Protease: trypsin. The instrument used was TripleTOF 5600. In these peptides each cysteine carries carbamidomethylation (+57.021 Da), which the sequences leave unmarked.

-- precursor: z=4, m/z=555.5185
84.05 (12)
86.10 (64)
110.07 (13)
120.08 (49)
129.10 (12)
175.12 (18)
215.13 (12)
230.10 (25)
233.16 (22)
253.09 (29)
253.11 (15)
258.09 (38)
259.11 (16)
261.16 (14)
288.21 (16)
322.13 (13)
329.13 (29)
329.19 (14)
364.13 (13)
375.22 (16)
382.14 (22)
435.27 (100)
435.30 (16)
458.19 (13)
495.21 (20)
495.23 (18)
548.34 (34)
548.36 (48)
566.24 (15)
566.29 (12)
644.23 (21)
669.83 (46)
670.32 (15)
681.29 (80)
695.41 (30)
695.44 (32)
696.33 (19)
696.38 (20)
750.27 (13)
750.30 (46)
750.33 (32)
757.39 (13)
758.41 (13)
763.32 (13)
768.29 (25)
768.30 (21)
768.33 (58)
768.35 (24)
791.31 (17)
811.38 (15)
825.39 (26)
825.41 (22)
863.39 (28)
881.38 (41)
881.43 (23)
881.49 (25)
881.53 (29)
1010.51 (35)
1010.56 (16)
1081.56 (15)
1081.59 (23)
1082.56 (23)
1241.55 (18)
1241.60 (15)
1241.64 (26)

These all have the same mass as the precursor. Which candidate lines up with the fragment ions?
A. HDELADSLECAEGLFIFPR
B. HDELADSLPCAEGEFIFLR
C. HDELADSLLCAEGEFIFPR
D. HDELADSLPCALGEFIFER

B, namely HDELADSLPCAEGEFIFLR. Matched b and y ions stand at 7 for A, 14 for B, 7 for C and 9 for D.

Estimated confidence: 0.99
Interpreted peaks:
84.05 immonium E-H2O
86.10 immonium L/I
110.07 immonium H
120.08 immonium F
175.12 y1
253.09 b2
288.21 y2
329.13 internal PCA
364.13 b3-H2O
382.14 b3
435.27 y3
495.21 b4
548.36 y4
644.23 internal PCAEGE
669.83 y11++
681.29 b6
695.44 y5
750.30 b7-H2O
768.33 b7
863.39 b8-H2O
881.49 y7
1081.56 y9
1241.60 y10